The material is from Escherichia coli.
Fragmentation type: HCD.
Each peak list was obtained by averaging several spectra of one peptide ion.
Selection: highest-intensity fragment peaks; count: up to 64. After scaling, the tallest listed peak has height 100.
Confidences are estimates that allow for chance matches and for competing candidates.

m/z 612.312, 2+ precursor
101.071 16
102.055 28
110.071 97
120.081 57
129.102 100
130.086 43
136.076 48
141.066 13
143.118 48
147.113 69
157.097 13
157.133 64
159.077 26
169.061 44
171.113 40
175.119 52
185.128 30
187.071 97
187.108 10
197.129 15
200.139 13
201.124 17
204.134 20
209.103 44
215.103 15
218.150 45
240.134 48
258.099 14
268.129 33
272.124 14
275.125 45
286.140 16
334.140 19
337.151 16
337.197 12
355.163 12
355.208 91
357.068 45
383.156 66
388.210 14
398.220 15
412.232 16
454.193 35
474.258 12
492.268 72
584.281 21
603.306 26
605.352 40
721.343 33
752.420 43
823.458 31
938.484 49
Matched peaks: y1 = 147.113, y2 = 218.150, y3 = 355.208, y4 = 492.268, y5 = 605.352, y6 = 752.420, y7 = 823.458, y7²⁺ = 412.232, y8 = 938.484, b2 = 187.071, b3 = 286.140, y1-H2O = 129.102, y1-NH3 = 130.086, y2-H2O = 200.139, y2-NH3 = 201.124, y3-H2O = 337.197, y4-H2O = 474.258, b2-H2O = 169.061, b3-H2O = 268.129, b4-H2O = 383.156, b5-H2O = 454.193, a1 = 102.055, a2 = 159.077, prec-H2O²⁺ = 603.306, GV internal = 157.097, VD-CO internal = 187.108, HA internal = 209.103, VD internal = 215.103, GVD internal = 272.124, HH internal = 275.125, DAF internal = 334.140, IHH internal = 388.210, FIH internal = 398.220, imm H = 110.071, imm F = 120.081
Candidate peptides:
1) EGVDAFIHHAK 0.99
Modified residues: none; Elemental formula: C55H82N16O16; Monoisotopic mass: 1222.6095 Da; Cleavages seen: 9 of 10; From protein: Methionine synthase (metH, P13009); Position in protein: 461-471; Order taken from the database: E1-G2